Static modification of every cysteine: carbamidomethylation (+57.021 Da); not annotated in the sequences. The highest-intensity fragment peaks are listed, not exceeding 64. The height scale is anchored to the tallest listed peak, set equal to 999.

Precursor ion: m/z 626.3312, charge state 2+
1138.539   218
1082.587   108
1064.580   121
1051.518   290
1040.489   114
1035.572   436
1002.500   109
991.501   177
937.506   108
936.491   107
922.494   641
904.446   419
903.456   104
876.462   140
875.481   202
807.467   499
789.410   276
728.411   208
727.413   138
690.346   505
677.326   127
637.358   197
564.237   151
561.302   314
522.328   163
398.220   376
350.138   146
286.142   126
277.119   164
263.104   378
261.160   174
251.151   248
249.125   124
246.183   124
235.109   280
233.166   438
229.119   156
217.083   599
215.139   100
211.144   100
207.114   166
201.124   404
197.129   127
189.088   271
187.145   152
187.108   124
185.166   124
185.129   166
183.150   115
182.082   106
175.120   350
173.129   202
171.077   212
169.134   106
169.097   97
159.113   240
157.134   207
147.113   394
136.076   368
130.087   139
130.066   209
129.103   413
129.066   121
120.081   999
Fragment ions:
- 147.113: y1
- 246.183: y2
- 522.328: y4
- 637.358: y5
- 807.467: y7
- 922.494: y8
- 1035.572: y9
- 217.083: b2
- 129.103: y1-H2O
- 130.087: y1-NH3
- 189.088: a2
- 286.142: LDG internal
- 136.076: imm. Y
Ranked matches:
1. TDLDGLDYIVK | firm
Modifications: none; Elemental formula: C56H90N12O20; Theoretical neutral mass: 1250.6394 Da; Cleavages seen: 7 of 10; Observed mass: 1250.648 Da

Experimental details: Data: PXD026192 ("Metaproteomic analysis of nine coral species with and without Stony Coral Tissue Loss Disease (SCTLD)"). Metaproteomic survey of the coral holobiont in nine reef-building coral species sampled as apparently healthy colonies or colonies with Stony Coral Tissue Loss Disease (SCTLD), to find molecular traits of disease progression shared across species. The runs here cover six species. The sample: organism: Diploria labyrinthiformis; material: coral nubbin (tissue with skeleton). The proteins were cleaved with trypsin. The instrument was Orbitrap Fusion Lumos.